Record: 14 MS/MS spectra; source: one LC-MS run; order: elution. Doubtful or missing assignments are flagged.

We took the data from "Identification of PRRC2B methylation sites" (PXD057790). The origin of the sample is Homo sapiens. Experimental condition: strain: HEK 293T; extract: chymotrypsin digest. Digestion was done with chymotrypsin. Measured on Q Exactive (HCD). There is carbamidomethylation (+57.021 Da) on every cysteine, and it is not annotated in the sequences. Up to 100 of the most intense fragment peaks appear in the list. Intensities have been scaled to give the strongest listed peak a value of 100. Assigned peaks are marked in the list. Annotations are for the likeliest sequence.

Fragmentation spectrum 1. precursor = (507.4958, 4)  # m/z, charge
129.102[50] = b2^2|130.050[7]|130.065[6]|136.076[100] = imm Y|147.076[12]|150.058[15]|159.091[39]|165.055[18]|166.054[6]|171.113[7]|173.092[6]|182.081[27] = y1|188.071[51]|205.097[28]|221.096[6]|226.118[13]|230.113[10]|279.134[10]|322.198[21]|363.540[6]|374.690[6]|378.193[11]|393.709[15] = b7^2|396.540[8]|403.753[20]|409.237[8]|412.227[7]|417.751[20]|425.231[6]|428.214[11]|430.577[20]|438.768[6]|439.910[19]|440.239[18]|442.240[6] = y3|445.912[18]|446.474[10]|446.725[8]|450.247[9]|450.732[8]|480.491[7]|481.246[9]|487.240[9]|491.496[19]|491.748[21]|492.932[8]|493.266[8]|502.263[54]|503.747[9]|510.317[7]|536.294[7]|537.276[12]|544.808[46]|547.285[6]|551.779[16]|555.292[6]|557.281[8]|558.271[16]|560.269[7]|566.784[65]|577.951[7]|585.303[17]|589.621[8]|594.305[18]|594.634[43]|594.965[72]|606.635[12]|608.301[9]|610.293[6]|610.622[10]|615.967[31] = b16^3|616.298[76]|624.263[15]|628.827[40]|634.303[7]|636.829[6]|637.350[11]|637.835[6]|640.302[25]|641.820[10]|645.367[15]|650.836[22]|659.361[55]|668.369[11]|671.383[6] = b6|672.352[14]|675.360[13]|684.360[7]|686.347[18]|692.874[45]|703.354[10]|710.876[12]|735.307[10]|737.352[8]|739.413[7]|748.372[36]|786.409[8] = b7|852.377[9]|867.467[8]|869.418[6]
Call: KKN[Deamidated]EVADYEATTFSIFY
Estimated confidence: low, 55%

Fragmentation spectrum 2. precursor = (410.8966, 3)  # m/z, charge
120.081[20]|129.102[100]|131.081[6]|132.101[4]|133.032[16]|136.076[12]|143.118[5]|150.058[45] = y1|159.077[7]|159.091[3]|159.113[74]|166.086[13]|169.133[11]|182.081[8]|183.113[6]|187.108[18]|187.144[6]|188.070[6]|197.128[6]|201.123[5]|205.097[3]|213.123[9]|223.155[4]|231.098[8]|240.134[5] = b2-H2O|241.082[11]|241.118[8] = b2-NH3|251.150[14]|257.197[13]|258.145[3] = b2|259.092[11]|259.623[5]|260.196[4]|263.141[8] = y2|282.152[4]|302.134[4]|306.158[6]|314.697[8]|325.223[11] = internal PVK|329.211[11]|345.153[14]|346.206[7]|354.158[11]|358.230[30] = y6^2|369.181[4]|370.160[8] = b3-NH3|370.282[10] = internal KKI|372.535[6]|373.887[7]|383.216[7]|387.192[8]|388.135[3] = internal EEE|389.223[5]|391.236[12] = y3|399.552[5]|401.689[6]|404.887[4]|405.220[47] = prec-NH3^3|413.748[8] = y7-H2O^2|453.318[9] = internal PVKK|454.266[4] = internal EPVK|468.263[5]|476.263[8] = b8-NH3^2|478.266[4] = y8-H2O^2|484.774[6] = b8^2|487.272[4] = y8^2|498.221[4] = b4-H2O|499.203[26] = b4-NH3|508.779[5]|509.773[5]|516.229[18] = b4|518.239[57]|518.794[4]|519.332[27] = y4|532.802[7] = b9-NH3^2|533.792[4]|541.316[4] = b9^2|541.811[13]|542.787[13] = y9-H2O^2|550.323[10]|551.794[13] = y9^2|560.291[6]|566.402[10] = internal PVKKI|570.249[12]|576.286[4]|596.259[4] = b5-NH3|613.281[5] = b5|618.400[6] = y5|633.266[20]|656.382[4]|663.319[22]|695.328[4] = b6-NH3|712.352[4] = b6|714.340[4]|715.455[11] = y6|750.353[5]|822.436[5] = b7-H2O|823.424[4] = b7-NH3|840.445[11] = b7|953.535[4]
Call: KEEEPVKKIM
Estimated confidence: very high, 99%
Share of listed intensity explained: 37%

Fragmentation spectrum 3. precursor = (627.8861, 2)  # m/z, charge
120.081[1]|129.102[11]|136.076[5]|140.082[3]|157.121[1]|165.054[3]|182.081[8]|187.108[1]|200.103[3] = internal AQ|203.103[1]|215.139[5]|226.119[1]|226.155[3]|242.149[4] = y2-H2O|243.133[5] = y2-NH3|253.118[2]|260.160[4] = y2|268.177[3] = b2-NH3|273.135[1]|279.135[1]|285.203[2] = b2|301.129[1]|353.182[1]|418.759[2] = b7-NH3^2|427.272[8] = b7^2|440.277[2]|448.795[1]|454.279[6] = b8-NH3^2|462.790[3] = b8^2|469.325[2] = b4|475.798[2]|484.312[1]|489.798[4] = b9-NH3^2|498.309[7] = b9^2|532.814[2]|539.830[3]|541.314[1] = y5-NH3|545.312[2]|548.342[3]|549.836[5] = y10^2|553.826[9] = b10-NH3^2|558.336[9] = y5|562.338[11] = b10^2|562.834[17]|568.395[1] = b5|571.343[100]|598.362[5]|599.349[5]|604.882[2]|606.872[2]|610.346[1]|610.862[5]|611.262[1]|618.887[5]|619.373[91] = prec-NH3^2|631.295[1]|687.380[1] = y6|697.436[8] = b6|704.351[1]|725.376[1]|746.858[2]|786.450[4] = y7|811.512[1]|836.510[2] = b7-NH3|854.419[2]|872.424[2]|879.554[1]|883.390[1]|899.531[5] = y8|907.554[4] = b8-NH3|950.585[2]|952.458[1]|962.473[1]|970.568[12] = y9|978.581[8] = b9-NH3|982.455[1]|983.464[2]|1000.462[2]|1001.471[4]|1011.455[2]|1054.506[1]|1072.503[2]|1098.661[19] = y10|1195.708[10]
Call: RKAIVERAAQL
Estimated confidence: very high, 99%
Share of listed intensity explained: 49%

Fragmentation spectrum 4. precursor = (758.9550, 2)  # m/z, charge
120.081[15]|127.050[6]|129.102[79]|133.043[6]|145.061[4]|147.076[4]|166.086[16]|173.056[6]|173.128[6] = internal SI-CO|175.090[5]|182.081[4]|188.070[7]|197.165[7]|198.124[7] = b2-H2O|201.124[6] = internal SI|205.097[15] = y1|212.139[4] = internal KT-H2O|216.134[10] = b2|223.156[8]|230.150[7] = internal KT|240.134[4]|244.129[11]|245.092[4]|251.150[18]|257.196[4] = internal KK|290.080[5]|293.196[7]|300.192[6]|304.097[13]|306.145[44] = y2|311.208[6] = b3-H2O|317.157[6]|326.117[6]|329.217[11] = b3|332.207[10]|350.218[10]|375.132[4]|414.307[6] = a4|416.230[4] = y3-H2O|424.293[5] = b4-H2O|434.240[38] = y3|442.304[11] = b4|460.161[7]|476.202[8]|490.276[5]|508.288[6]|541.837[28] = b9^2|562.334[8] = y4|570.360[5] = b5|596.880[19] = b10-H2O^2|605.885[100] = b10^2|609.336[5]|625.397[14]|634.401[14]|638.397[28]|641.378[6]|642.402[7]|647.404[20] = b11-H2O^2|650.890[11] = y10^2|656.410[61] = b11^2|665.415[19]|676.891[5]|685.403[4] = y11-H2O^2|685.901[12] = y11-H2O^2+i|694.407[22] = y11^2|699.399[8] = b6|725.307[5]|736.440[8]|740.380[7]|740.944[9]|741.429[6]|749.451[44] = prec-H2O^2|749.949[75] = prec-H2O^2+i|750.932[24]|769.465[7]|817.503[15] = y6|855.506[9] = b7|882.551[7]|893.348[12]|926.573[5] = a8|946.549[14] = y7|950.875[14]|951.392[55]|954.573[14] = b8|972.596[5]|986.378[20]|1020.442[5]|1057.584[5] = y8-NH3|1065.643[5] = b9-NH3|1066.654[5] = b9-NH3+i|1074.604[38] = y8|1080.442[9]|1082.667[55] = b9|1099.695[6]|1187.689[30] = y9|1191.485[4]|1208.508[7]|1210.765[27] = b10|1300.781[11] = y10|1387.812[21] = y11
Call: KSILQERVKKTW selected as M+1
Estimated confidence: very high, 99%
Share of listed intensity explained: 59%

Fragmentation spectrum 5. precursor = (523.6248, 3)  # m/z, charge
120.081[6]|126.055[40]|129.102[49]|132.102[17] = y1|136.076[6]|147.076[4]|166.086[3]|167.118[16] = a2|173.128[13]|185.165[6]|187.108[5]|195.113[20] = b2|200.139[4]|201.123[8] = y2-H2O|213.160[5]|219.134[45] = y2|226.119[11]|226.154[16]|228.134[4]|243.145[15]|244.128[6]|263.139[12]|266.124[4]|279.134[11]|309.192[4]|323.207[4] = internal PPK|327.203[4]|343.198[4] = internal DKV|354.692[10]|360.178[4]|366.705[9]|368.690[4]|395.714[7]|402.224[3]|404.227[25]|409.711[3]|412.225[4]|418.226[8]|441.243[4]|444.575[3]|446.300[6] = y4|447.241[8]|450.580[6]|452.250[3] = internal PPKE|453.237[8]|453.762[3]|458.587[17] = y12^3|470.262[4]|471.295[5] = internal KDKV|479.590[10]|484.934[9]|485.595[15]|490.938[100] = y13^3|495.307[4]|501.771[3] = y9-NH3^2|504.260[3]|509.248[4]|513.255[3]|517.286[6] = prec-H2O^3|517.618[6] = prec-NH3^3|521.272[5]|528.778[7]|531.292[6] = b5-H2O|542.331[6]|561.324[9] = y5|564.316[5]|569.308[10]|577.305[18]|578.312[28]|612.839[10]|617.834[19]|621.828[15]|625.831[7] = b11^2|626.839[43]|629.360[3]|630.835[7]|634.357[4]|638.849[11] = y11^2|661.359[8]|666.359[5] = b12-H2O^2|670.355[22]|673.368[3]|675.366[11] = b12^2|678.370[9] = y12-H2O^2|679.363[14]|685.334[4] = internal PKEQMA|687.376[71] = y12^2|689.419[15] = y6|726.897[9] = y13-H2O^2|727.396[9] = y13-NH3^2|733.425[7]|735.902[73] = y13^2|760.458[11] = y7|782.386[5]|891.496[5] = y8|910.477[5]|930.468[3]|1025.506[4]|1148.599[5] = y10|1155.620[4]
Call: PPPKEQMAKDKVSL selected as M+1
Estimated confidence: high, 90%
Share of listed intensity explained: 45%

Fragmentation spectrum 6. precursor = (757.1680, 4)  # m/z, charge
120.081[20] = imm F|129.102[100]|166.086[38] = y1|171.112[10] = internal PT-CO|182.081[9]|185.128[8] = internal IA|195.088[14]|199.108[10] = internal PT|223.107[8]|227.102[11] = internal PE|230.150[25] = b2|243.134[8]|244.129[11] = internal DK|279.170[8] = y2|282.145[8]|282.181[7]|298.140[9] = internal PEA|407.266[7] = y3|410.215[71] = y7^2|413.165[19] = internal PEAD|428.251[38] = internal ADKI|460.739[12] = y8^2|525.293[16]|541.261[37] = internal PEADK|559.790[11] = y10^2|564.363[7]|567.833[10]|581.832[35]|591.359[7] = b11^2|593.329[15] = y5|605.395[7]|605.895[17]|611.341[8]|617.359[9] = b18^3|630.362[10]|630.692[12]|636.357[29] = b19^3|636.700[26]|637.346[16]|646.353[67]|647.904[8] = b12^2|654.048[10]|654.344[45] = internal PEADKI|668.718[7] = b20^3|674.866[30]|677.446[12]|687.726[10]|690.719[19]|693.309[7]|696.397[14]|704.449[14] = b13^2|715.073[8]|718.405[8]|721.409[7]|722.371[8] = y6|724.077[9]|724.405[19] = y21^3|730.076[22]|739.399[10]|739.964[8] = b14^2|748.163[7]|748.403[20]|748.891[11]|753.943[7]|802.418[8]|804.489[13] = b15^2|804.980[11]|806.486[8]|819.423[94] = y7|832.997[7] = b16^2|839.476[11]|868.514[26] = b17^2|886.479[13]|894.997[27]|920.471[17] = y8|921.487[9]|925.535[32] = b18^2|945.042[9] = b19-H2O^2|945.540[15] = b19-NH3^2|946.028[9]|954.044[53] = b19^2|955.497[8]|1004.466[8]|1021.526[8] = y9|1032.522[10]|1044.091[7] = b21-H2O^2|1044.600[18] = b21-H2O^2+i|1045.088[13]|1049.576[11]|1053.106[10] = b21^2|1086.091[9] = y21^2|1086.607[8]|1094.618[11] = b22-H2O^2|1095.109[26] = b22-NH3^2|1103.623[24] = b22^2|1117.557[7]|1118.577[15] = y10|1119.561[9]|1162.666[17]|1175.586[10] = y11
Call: TKSNAPRVKAKIIAEGANGPTTPEADKIF selected as M+1
Estimated confidence: very high, 99%
Share of listed intensity explained: 54%

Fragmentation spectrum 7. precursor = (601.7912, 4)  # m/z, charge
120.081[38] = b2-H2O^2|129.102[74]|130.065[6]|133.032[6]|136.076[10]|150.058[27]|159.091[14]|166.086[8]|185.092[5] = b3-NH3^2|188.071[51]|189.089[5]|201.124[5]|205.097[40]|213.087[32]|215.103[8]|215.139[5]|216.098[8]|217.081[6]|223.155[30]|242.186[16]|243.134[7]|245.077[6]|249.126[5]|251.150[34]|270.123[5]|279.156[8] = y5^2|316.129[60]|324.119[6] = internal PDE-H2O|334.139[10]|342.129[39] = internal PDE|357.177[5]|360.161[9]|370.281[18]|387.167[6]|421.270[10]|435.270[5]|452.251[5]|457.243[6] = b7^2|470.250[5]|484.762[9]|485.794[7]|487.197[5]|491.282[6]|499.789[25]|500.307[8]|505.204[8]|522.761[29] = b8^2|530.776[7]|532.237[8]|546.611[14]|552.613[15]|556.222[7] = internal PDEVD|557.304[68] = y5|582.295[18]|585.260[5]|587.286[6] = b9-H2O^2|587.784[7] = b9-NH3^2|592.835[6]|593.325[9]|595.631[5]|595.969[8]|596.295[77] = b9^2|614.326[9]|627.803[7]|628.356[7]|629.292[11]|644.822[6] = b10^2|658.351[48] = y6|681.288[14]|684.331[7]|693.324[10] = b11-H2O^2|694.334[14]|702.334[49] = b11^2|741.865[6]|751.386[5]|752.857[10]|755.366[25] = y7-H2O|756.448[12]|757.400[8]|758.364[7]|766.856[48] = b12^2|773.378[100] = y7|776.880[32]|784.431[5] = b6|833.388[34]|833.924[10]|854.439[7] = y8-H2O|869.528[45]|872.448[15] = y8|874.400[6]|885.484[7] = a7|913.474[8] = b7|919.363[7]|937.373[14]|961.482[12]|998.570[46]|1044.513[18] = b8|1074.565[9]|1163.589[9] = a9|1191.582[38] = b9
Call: KQERLEEMFPDEVDTPRDVA
Estimated confidence: very high, 99%
Share of listed intensity explained: 40%

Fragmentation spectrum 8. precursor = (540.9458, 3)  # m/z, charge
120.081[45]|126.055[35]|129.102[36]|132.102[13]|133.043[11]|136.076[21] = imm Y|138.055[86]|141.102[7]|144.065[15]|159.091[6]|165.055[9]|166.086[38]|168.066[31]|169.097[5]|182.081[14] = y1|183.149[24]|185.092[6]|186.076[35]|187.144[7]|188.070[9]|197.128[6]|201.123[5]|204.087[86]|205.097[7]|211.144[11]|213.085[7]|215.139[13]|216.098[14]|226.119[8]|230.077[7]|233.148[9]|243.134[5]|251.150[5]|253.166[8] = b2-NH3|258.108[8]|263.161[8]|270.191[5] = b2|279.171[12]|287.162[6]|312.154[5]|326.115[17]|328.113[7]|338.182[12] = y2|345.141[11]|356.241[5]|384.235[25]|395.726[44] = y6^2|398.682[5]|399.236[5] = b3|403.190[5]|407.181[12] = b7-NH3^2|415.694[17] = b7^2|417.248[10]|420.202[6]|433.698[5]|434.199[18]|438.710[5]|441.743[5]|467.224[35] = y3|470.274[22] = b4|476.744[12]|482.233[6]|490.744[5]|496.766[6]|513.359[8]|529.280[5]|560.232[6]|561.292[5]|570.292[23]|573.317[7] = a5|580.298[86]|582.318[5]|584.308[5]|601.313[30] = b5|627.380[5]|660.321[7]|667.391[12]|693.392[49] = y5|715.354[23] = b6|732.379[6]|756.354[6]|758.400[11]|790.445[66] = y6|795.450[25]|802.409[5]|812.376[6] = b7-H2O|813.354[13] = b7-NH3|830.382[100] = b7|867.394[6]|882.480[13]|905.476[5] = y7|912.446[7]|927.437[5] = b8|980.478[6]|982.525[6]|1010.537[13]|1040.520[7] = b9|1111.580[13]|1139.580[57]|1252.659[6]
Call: LREAMNDPLLERY selected as M+1
Estimated confidence: very high, 99%
Share of listed intensity explained: 31%

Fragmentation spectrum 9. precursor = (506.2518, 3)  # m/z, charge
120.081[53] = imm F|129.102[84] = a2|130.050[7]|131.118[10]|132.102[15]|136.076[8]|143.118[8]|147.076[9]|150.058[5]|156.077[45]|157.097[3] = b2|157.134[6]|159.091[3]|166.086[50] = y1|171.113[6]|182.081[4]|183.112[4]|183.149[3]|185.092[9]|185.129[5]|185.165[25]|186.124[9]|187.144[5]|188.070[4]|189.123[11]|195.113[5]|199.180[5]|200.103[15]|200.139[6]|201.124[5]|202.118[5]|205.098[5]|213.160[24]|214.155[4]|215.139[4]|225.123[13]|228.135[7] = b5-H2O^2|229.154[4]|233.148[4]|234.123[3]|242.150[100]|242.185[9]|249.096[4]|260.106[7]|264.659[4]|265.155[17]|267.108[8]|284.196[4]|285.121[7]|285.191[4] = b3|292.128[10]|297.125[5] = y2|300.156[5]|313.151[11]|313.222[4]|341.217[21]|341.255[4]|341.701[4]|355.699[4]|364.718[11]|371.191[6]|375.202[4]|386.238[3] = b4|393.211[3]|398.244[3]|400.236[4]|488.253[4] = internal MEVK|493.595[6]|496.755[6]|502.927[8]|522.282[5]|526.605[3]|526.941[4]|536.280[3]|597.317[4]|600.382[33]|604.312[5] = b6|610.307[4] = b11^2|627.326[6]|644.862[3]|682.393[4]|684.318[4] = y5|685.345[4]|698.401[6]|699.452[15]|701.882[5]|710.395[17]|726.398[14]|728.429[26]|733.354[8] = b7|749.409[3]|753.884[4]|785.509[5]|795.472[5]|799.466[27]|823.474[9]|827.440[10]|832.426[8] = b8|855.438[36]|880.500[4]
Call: VGKTSMEVKMQMF selected as M+1
Estimated confidence: high, 95%
Share of listed intensity explained: 22%

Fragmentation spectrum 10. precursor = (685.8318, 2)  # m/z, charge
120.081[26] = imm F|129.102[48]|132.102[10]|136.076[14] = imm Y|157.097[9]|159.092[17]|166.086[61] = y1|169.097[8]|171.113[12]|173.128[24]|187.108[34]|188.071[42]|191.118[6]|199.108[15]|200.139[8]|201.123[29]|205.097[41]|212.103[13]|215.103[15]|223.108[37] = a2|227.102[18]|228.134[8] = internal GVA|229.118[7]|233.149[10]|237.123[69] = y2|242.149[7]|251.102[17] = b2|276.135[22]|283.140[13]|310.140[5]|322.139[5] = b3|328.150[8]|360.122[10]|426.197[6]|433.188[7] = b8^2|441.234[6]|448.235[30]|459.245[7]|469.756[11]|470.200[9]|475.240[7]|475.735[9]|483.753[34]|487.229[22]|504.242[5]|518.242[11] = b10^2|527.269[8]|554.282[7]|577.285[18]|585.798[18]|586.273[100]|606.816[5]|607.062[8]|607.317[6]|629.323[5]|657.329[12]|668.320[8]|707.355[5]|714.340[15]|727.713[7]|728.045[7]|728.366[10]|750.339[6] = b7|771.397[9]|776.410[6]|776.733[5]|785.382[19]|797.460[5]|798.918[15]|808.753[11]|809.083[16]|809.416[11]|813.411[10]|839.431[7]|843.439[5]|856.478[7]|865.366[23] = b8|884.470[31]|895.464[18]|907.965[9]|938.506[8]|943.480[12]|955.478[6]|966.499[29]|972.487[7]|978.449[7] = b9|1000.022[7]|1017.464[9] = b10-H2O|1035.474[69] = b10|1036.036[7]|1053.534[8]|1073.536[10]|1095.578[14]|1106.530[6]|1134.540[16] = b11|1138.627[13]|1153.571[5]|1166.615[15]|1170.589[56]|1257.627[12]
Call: SYAKN[Deamidated]GQDLGVAF
Estimated confidence: high, 95%
Share of listed intensity explained: 24%

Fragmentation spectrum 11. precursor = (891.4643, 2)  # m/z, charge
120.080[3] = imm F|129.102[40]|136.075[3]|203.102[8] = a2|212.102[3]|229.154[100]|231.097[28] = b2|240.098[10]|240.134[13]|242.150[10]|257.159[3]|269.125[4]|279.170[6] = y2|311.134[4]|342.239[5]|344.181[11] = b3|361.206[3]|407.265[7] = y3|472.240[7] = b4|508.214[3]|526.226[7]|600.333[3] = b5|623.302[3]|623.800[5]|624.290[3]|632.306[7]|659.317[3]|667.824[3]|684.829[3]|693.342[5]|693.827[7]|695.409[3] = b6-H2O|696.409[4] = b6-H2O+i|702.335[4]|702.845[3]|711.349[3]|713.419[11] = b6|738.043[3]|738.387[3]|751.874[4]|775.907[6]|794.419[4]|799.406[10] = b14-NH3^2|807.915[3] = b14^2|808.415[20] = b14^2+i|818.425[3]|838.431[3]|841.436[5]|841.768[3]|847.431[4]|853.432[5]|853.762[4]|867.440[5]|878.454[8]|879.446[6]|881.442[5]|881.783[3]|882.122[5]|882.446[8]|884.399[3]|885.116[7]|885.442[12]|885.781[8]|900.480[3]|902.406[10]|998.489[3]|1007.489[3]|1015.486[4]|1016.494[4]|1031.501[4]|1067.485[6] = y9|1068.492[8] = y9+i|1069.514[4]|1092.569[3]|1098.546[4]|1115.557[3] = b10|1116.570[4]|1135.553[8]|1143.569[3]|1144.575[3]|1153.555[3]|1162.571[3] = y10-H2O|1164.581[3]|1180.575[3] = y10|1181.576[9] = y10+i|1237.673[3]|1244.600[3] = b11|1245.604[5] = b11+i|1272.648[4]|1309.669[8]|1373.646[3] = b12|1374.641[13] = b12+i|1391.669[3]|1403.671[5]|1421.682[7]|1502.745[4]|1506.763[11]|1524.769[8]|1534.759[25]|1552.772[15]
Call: TELQKLGETDEEKLF selected as M+2
Estimated confidence: high, 90%
Share of listed intensity explained: 25%

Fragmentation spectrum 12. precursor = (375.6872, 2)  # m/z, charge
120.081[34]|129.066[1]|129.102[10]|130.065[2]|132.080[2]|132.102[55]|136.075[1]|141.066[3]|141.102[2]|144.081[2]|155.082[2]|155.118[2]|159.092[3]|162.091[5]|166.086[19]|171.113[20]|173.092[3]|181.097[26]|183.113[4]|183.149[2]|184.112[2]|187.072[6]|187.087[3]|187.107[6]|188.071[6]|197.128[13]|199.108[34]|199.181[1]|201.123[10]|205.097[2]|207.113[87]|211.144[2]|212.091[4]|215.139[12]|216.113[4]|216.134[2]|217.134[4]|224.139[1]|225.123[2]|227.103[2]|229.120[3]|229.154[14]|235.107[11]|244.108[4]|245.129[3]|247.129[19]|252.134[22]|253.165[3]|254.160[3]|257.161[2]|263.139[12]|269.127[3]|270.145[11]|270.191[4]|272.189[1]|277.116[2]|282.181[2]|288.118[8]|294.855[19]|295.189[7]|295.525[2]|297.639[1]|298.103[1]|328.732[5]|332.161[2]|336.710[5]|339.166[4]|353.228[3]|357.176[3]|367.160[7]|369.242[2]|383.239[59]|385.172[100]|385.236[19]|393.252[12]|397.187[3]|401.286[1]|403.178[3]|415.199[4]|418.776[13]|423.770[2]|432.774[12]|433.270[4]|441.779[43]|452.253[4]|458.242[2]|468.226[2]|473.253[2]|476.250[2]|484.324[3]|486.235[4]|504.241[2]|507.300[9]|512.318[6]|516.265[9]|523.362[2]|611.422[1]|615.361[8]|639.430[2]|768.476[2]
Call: unidentified

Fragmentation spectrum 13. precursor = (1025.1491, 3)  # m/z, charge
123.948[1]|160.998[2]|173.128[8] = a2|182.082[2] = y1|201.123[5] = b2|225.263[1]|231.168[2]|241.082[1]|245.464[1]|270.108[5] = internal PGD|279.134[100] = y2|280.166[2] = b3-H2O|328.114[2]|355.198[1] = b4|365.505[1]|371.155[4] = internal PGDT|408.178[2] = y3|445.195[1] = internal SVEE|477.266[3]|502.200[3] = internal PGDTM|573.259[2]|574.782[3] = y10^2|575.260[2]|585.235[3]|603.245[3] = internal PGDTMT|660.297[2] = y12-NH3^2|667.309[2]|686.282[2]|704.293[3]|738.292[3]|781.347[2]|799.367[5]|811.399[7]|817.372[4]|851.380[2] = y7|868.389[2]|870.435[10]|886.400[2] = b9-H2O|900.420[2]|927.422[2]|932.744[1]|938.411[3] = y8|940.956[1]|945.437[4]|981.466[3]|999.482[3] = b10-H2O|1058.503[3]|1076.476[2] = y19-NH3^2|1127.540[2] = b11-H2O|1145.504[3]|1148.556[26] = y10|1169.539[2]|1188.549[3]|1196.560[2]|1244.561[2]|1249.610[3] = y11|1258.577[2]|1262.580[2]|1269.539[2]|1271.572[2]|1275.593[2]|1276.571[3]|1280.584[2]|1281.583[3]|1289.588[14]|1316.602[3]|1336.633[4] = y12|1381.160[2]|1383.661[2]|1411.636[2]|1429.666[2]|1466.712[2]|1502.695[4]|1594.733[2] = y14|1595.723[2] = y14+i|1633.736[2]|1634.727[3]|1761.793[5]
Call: SIPGDTMTTIQM[Oxidation]SVEESTPISRETGEPY selected as M+1
Estimated confidence: high, 90%
Share of listed intensity explained: 56%

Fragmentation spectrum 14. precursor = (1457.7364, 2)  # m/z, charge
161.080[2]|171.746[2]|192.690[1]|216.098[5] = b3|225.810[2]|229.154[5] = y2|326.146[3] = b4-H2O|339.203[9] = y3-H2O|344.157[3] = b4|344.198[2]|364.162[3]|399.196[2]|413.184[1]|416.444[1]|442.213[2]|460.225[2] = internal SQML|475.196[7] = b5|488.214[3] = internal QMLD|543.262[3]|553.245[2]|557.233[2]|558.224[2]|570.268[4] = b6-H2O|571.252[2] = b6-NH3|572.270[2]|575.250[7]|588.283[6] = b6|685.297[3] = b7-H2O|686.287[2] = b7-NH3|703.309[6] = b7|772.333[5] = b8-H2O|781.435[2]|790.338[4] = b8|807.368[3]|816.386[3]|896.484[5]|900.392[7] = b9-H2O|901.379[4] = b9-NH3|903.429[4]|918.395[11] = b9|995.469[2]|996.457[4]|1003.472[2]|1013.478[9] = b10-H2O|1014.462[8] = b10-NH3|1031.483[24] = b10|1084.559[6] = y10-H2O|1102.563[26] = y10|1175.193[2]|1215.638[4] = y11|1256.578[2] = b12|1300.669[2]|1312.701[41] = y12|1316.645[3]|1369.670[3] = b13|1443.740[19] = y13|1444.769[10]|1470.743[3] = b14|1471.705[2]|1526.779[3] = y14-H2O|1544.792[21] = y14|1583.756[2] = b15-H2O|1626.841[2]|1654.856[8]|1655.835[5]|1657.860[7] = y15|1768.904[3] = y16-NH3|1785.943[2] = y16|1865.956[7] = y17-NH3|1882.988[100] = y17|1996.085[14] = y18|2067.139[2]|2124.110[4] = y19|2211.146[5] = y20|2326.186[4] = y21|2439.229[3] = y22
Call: GASQMLDSQLPQLTMPLPRYGSGQQPL selected as M+1
Estimated confidence: very high, 99%
Share of listed intensity explained: 80%